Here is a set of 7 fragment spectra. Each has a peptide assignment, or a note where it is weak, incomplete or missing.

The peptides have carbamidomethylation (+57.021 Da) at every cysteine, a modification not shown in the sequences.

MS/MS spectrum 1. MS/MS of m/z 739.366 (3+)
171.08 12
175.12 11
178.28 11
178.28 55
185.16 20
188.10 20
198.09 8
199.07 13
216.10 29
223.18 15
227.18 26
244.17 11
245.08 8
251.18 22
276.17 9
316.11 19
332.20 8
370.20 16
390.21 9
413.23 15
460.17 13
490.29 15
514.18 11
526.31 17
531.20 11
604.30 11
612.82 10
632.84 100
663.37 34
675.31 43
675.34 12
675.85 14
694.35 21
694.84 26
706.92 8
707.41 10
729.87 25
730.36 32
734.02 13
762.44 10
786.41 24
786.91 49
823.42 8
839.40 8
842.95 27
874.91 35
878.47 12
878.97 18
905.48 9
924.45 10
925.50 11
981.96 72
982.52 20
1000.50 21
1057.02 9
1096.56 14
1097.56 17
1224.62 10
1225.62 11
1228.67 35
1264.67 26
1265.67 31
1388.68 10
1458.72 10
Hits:
#1 NTDEALLAYQNGYVHLHTR as its M+1 isotope - 0.90
Identified fragments:
| m/z | ion |
|---|---|
| 175.12 | y1 |
| 276.17 | y2 |
| 413.23 | y3 |
| 526.31 | y4 |
| 663.37 | y5 |
| 762.44 | y6 |
| 925.50 | y7 |
| 982.52 | y8 |
| 1096.56 | y9 |
| 1224.62 | y10 |
| 612.82 | y10(2+) |
| 694.35 | y11(2+) |
| 1458.72 | y12 |
| 729.87 | y12(2+) |
| 786.41 | y13(2+) |
| 842.95 | y14(2+) |
| 878.47 | y15(2+) |
| 1000.50 | y17(2+) |
| 216.10 | b2 |
| 460.17 | b4 |
| 531.20 | b5 |
| 604.30 | y10-17(2+) |
| 198.09 | b2-18 |
| 199.07 | b2-17 |
| 514.18 | b5-17 |
| 188.10 | a2 |
| 316.11 | internal-DEA |
| 694.84 | y11(2+) 13C |
| 730.36 | y12(2+) 13C |
| 786.91 | y13(2+) 13C |
| 878.97 | y15(2+) 13C |

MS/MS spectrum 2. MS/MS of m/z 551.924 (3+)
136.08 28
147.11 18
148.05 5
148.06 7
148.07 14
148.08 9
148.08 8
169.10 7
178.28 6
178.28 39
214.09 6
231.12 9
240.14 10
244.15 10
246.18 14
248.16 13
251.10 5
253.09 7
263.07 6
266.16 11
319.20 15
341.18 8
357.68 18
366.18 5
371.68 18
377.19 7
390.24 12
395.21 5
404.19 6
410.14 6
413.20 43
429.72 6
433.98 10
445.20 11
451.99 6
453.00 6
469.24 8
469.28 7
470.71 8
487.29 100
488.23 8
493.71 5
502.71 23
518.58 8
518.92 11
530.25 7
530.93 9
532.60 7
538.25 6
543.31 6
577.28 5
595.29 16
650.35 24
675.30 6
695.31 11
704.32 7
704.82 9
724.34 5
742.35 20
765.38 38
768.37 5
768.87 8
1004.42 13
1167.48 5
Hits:
#1 KHEAEFM[Oxidation]DYPAATK - 0.99
Identified fragments:
| m/z | ion |
|---|---|
| 147.11 | y1 |
| 248.16 | y2 |
| 319.20 | y3 |
| 390.24 | y4 |
| 487.29 | y5 |
| 244.15 | y5(2+) |
| 650.35 | y6 |
| 765.38 | y7 |
| 530.25 | y9(2+) |
| 266.16 | b2 |
| 395.21 | b3 |
| 595.29 | b5 |
| 742.35 | b6 |
| 371.68 | b6(2+) |
| 445.20 | b7(2+) |
| 1004.42 | b8 |
| 502.71 | b8(2+) |
| 1167.48 | b9 |
| 469.28 | y5-18 |
| 377.19 | b3-18 |
| 577.28 | b5-18 |
| 724.34 | b6-18 |
| 493.71 | b8-18(2+) |
| 169.10 | internal-PA |
| 240.14 | internal-PAA |
| 263.07 | internal-M[Oxidation]D |
| 341.18 | internal-PAAT |
| 410.14 | internal-FM[Oxidation]D |
| 136.08 | Y immonium |

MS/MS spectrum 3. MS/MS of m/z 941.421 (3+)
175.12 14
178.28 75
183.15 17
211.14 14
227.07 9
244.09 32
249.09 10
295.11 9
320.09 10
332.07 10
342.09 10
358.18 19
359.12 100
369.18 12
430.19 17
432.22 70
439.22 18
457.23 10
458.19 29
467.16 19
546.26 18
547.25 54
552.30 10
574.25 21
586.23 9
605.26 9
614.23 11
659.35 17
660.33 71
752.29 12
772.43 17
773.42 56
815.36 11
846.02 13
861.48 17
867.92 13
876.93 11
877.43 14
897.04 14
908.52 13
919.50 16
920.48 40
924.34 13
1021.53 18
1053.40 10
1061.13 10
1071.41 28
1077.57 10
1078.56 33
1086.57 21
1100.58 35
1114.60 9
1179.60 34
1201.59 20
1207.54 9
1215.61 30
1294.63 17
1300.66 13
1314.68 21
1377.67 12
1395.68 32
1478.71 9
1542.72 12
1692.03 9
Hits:
#1 DQDVFM[Oxidation]GDFPIM[Oxidation]TDTGTFIINGAER - 0.90
Identified fragments:
| m/z | ion |
|---|---|
| 175.12 | y1 |
| 432.22 | y4 |
| 546.26 | y5 |
| 659.35 | y6 |
| 772.43 | y7 |
| 919.50 | y8 |
| 1077.57 | y10 |
| 244.09 | b2 |
| 359.12 | b3 |
| 458.19 | b4 |
| 605.26 | b5 |
| 752.29 | b6 |
| 924.34 | b8 |
| 1071.41 | b9 |
| 1377.67 | y13-17 |
| 867.92 | y16-17(2+) |
| 227.07 | b2-17 |
| 342.09 | b3-17 |
| 1053.40 | b9-18 |
| 430.19 | a4 |
| 320.09 | internal-M[Oxidation]GD |
| 358.18 | internal-PIM[Oxidation] |
| 467.16 | internal-FM[Oxidation]GD |
| 574.25 | internal-PIM[Oxidation]TD |

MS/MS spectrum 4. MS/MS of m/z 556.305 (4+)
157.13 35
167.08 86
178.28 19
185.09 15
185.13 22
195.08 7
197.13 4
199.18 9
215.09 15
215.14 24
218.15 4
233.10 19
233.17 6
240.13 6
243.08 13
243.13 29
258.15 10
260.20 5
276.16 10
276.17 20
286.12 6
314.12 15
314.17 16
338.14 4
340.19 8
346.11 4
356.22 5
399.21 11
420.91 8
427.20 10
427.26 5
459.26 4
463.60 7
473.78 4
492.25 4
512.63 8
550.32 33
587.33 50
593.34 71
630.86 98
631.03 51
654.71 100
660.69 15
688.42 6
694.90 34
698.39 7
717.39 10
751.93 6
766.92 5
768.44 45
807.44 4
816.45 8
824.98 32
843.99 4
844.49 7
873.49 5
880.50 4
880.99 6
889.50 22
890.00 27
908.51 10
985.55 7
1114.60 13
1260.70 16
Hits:
#1 EMALELFKPFIMKELVQR - 0.90
Identified fragments:
| m/z | ion |
|---|---|
| 1260.70 | y10 |
| 630.86 | y10(2+) |
| 420.91 | y10(3+) |
| 694.90 | y11(2+) |
| 463.60 | y11(3+) |
| 768.44 | y12(2+) |
| 512.63 | y12(3+) |
| 824.98 | y13(2+) |
| 550.32 | y13(3+) |
| 889.50 | y14(2+) |
| 593.34 | y14(3+) |
| 631.03 | y15(3+) |
| 654.71 | y16(3+) |
| 698.39 | y17(3+) |
| 314.17 | y5-17(2+) |
| 880.50 | y14-18(2+) |
| 880.99 | y14-17(2+) |
| 243.08 | b2-18 |
| 314.12 | b3-18 |
| 427.20 | b4-18 |
| 233.10 | a2 |
| 157.13 | internal-AL-28 |
| 185.13 | internal-AL |
| 215.14 | internal-LE-28 |
| 240.13 | internal-KE-18 |
| 243.13 | internal-LE |
| 258.15 | internal-KE |
| 276.17 | internal-FK |
| 356.22 | internal-LEL |
| 427.26 | internal-ALEL |
| 890.00 | y14(2+) 13C |

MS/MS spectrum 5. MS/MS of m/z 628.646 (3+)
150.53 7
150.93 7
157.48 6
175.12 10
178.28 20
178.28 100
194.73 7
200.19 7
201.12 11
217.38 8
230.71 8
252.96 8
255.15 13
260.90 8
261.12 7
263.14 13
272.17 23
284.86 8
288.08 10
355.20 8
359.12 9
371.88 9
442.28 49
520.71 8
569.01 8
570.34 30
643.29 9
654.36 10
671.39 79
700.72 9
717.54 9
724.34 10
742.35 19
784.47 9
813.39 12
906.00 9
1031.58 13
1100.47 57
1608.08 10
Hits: unassigned

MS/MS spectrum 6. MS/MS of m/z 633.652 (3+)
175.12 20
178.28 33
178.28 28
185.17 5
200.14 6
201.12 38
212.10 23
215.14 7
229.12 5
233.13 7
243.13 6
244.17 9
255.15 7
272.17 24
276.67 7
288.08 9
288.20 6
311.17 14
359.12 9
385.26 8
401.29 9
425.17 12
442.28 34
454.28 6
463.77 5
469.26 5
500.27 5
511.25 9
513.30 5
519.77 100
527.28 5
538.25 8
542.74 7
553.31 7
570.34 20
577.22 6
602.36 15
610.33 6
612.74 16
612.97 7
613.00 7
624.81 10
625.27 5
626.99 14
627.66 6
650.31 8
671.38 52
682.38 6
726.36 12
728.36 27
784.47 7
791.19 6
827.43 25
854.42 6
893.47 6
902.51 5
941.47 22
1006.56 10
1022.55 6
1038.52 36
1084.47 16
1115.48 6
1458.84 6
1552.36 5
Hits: unassigned

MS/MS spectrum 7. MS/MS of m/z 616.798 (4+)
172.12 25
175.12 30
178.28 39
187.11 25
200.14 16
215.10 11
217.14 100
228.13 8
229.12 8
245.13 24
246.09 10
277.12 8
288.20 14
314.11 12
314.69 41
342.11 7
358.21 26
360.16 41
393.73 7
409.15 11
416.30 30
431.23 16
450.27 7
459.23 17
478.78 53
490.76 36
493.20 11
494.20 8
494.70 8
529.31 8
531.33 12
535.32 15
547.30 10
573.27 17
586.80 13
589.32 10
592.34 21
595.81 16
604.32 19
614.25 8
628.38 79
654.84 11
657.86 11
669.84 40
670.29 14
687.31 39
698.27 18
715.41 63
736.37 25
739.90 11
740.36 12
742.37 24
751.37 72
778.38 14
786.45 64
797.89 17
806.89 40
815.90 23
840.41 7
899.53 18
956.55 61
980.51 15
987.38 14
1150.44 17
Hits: none found

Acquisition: Proteins were digested with trypsin. Instrument used: Orbitrap Fusion Lumos.